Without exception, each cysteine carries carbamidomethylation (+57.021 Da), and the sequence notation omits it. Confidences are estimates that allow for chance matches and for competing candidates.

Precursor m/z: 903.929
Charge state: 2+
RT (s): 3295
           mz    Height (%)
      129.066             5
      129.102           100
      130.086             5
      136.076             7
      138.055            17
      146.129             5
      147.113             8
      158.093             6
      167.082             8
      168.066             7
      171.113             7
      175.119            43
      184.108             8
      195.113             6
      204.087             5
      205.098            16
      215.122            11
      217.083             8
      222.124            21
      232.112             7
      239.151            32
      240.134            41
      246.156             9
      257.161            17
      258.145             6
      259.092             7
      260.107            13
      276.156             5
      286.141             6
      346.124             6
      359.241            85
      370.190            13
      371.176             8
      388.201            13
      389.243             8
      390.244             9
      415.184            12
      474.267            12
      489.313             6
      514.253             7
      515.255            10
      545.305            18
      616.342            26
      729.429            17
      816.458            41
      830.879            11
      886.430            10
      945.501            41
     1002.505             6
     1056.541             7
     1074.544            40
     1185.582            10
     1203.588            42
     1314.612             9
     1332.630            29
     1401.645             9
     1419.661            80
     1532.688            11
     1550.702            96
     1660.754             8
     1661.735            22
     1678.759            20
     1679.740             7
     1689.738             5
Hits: {"KQMSEEEESLAADLAR": "99%"}
Bonds covered: 15 of 15; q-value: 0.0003; Source protein: Oligoendopeptidase F, putative (TDE_2001, Q73L64); Protein positions: 145-160; Species: Treponema denticola; Order not fixed by the main ion series: none
Fragment assignments:
y14	1550.70
y3	359.24
y13	1419.66
y1	175.12
y11	1203.59
y8	816.46
y9	945.50
b2-NH3	240.13
y10	1074.54
b2-H2O	239.15
y12	1332.63
y6	616.34
y15-NH3	1661.74
y15	1678.76
y5	545.31
y7	729.43
b2	257.16
b3	388.20
int QM	260.11
b3-H2O	370.19
y4	474.27
y15-H2O 2+	830.88
y14-H2O	1532.69
y11-H2O	1185.58
y2	246.16
y12-H2O	1314.61
y13-H2O	1401.65
b3-NH3	371.18
int SE	217.08
y15-H2O	1660.75
int QM-CO	232.11
y10-H2O	1056.54
int EE	259.09
int SEE	346.12
y1-NH3	158.09

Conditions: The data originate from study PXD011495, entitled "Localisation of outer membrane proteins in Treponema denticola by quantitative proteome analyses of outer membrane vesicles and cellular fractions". Origin (species): Treponema denticola ATCC 35405. Sample conditions: strain: ATCC 35405. Proteins were subjected to digestion with trypsin. The peptide ions were fragmented by HCD; the mass spectrometer was Q Exactive.